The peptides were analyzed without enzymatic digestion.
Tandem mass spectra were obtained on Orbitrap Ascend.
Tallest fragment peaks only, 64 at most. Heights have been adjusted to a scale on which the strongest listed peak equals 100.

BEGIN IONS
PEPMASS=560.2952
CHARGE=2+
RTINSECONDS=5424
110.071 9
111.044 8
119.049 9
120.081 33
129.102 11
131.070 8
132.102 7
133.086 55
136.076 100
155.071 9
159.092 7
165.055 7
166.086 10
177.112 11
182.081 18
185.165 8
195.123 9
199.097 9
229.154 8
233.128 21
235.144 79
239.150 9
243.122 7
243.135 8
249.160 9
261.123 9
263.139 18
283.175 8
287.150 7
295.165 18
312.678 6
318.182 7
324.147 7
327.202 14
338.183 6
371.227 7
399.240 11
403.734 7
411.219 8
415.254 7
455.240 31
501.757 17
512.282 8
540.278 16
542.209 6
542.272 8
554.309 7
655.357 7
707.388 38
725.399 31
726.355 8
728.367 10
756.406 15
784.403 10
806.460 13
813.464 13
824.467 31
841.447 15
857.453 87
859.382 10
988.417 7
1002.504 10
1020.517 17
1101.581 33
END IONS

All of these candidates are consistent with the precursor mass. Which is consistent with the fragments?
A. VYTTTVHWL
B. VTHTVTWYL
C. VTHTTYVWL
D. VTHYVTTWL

A, VYTTTVHWL.

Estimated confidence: 0.99
Peak assignments:
110.071: immonium H
132.102: y1
136.076: immonium Y
159.092: immonium W
235.144: a2
263.139: b2
318.182: y2
324.147: int. HW
338.183: int. TVH
455.240: y3
501.757: y8-H2O 2+
554.309: y4
655.357: y5
756.406: y6
784.403: b7-H2O
857.453: y7
1002.504: y8-H2O
1020.517: y8